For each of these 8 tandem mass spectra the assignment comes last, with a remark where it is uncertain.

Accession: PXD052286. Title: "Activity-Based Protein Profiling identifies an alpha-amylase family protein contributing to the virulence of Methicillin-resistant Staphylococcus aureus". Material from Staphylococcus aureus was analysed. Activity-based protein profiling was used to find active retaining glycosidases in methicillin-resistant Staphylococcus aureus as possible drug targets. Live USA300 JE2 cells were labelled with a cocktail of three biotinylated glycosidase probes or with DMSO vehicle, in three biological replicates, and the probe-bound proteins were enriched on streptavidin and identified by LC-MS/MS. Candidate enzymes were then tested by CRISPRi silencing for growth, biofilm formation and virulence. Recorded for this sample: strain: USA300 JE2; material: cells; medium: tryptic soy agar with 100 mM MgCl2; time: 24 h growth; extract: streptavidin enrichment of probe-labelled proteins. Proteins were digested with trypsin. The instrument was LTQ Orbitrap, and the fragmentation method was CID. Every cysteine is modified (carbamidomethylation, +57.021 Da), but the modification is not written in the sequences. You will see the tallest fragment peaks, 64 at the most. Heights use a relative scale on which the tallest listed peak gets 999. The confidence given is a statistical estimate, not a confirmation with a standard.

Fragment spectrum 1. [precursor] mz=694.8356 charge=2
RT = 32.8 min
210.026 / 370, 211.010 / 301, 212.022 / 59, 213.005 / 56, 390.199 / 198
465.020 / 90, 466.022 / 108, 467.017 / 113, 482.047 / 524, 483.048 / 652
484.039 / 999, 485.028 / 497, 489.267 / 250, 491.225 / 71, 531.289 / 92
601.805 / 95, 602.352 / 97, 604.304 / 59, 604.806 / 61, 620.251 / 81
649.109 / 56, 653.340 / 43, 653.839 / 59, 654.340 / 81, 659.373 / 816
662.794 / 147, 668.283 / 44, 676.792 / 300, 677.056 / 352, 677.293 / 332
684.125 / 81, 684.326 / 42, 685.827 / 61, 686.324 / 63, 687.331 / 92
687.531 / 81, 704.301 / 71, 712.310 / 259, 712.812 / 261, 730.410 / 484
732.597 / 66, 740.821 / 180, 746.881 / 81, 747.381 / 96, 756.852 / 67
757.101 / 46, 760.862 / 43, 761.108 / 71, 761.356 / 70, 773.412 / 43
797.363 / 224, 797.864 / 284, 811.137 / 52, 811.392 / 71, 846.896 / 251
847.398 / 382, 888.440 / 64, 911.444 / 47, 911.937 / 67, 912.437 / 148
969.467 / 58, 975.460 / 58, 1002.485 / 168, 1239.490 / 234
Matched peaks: [(531.289, "y4"), (773.412, "y6 +EI"), (888.440, "y7 +D"), (1002.485, "y8 +N"), (601.805, "y10^2 +SI"), (685.827, "p-H2O^2"), (686.324, "p-NH3^2")]
Best match: DASINDEIDQLR
Match confidence: 0.90
Mods: none
Elemental formula: C56H93N17O24

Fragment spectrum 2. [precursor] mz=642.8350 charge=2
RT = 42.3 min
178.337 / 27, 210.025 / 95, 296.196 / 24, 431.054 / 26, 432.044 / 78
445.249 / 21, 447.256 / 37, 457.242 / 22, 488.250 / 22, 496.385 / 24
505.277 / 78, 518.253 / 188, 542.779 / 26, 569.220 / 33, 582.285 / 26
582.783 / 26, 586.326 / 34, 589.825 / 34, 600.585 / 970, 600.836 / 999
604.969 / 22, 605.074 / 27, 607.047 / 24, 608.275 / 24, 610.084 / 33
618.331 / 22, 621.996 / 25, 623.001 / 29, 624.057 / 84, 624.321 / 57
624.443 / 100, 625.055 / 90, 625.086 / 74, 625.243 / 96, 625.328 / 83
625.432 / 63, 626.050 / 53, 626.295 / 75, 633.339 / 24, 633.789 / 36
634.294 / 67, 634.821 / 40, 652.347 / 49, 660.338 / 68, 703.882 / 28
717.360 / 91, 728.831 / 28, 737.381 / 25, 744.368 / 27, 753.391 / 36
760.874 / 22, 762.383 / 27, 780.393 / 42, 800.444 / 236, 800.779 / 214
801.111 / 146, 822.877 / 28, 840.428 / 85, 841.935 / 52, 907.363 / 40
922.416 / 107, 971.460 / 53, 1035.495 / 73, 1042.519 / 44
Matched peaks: [(505.277, "y4"), (652.347, "y5 +F"), (753.391, "y6 +T"), (840.428, "y7 +S"), (971.460, "y8 +M"), (542.779, "y9^2 +L"), (445.249, "b4"), (633.339, "b6 +ST"), (780.393, "b7 +F"), (488.250, "y4-NH3"), (296.196, "b3-H2O"), (762.383, "b7-H2O")]
Best match: LSLMSTFPNFK
Match confidence: 0.90
Mods: none
Elemental formula: C60H93N13O16S

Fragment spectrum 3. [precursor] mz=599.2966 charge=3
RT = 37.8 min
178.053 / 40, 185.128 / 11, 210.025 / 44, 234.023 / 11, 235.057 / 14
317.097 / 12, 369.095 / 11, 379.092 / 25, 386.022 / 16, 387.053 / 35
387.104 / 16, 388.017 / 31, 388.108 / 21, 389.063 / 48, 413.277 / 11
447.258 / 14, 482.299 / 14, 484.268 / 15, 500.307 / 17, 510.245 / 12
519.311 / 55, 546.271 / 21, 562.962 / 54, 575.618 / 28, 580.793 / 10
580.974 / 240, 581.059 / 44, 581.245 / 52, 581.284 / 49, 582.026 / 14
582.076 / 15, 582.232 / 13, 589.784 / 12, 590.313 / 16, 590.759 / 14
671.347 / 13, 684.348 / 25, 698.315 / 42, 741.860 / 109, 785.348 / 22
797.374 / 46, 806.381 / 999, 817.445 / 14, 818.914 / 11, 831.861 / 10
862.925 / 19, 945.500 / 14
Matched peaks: [(546.271, "y9^2"), (684.348, "y11^2 +YL"), (741.860, "y12^2 +D"), (862.925, "y14^2 +IE"), (575.618, "y14^3"), (185.128, "b2 +AI"), (806.381, "b7"), (797.374, "y13-H2O^2")]
Best match: AIEDYLTSEVYHLDK
Match confidence: 0.90
Mods: none
Elemental formula: C81H122N18O28

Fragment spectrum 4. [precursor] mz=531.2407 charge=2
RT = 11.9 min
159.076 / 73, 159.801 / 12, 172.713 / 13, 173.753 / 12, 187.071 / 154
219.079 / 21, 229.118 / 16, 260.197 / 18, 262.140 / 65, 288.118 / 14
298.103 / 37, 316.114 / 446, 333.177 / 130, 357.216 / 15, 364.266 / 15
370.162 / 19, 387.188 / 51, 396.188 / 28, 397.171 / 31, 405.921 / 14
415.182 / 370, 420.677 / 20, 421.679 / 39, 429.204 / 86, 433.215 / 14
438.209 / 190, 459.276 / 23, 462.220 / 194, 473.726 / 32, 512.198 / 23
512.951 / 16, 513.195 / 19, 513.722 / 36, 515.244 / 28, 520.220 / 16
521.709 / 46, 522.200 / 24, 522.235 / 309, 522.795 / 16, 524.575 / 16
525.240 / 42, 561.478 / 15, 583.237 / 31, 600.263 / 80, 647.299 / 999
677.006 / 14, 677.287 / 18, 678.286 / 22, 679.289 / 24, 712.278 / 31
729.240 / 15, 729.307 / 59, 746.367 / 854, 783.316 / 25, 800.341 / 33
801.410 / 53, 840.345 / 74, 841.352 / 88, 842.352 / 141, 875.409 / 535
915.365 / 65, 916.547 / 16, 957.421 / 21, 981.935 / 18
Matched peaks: [(262.140, "y2 +DK"), (333.177, "y3 +A"), (462.220, "y4 +E"), (647.299, "y6 +NA"), (746.367, "y7 +V"), (875.409, "y8 +E"), (438.209, "y8^2"), (473.726, "y9^2 +A"), (187.071, "b2 +DA"), (316.114, "b3 +E"), (415.182, "b4 +V"), (600.263, "b6 +NA"), (729.307, "b7 +E"), (800.341, "b8 +A"), (915.365, "b9 +D"), (515.244, "y5-H2O"), (429.204, "y8-H2O^2"), (298.103, "b3-H2O"), (397.171, "b4-H2O"), (512.198, "b5-NH3"), (583.237, "b6-NH3"), (712.278, "b7-NH3"), (783.316, "b8-NH3"), (159.076, "a2"), (288.118, "a3"), (387.188, "a4"), (522.235, "p-H2O^2"), (229.118, "internal-EV")]
Best match: DAEVNAEADK
Match confidence: 0.99
Mods: none
Elemental formula: C42H68N12O20

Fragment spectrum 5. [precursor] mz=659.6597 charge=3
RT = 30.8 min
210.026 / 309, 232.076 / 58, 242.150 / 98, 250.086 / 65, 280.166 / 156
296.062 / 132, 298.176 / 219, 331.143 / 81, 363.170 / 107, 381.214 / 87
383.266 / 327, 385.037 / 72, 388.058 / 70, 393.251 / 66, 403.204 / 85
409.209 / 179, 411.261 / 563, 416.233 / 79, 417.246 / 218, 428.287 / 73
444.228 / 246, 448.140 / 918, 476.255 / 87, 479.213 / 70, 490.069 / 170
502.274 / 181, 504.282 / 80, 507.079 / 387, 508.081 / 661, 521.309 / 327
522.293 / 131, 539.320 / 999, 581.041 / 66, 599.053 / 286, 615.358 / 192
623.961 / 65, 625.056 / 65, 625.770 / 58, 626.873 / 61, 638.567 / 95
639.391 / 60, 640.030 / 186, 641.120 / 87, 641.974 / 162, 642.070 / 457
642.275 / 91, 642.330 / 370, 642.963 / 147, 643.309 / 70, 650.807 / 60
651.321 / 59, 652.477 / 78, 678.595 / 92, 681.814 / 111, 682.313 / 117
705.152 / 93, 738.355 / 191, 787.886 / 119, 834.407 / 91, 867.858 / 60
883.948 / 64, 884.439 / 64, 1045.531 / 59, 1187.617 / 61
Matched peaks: [(403.204, "y3 +NNR"), (502.274, "y4 +V"), (615.358, "y5 +I"), (681.814, "b12^2"), (738.355, "b13^2 +I"), (787.886, "b14^2 +V"), (682.313, "b12^2 iso1")]
Best match: VGAHYPSMYQDLIVNNR
Match confidence: 0.60

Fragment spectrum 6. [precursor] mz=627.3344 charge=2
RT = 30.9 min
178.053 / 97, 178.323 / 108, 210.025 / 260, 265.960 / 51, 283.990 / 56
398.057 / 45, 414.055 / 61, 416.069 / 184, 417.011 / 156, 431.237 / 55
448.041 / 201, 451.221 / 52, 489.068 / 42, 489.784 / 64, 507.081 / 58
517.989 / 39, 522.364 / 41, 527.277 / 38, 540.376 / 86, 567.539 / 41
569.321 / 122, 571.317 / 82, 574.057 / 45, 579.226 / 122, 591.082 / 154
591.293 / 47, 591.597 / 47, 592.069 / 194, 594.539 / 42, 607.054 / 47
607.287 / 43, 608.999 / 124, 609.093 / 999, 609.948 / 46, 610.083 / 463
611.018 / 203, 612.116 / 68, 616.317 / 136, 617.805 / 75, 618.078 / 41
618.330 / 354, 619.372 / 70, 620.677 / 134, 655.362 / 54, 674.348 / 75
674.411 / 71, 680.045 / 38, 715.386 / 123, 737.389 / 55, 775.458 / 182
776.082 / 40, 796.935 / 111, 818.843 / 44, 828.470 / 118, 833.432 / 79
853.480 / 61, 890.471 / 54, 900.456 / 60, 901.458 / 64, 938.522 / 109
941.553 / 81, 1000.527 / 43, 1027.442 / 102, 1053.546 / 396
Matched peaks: [(674.411, "y6"), (775.458, "y7 +T"), (938.522, "y8 +Y"), (1053.546, "y9 +D"), (527.277, "y9^2"), (618.330, "p-H2O^2")]
Best match: VTDYTDSLVLK
Match confidence: 0.90
Mods: none
Elemental formula: C56H92N12O20

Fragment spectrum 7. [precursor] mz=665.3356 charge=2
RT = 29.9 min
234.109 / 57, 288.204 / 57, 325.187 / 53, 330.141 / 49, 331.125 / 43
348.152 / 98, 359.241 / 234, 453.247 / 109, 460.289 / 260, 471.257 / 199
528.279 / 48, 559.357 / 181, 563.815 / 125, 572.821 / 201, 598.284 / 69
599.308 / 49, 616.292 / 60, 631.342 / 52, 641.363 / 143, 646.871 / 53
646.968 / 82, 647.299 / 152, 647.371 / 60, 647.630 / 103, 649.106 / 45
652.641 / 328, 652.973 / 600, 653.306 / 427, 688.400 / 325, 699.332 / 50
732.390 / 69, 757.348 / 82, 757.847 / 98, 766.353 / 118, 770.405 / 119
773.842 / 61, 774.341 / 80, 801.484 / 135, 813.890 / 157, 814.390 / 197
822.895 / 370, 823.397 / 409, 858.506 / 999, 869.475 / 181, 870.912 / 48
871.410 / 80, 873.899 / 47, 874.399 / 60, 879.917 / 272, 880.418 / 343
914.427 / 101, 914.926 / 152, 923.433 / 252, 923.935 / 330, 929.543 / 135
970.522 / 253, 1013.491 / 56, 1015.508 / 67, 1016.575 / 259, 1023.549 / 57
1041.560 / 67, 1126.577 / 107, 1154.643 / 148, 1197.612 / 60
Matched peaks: [(631.342, "y6"), (732.390, "y7 +T"), (1015.508, "y10 +PAD"), (598.284, "b6"), (699.332, "b7 +T"), (914.427, "b9 +SQ"), (1013.491, "b10 +V"), (1126.577, "b11 +I"), (1197.612, "b12 +A")]
Best match: SINPADTSQVIAN
Match confidence: 0.90
Mods: none
Elemental formula: C55H92N16O22

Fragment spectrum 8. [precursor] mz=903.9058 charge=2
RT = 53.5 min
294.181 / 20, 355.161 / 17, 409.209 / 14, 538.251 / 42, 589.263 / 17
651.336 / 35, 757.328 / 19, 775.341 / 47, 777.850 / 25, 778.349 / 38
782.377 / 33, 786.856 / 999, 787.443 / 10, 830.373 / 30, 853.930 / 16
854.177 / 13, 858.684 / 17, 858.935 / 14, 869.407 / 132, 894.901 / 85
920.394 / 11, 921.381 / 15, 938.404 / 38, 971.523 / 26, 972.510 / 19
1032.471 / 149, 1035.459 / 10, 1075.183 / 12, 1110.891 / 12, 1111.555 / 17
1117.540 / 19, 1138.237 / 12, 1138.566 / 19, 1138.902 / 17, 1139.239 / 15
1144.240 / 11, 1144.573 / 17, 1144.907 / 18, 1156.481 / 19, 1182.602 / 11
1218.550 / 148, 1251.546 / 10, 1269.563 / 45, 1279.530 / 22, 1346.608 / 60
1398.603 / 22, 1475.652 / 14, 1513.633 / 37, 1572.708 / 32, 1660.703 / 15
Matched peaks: [(294.181, "y2 +FK"), (409.209, "y3 +D"), (538.251, "y4 +E"), (651.336, "y5 +I"), (782.377, "y6 +M"), (869.407, "y7 +S"), (1032.471, "y8 +Y"), (1218.550, "y9 +W"), (1346.608, "y10 +Q"), (1475.652, "y11 +E"), (1572.708, "y12 +P"), (786.856, "y12^2"), (830.373, "y13^2 +S"), (589.263, "b5"), (775.341, "b6 +W"), (938.404, "b7 +Y"), (1156.481, "b9 +SM"), (1269.563, "b10 +I"), (1398.603, "b11 +E"), (1513.633, "b12 +D"), (1660.703, "b13 +F"), (777.850, "y12-H2O^2"), (778.349, "y12-NH3^2"), (757.328, "b6-H2O"), (920.394, "b7-H2O"), (921.381, "b7-NH3"), (1251.546, "b10-H2O"), (894.901, "p-H2O^2"), (355.161, "internal-PEQ")]
Best match: FSPEQWYSMIEDFK
Match confidence: 0.99
Mods: none
Elemental formula: C85H115N17O25S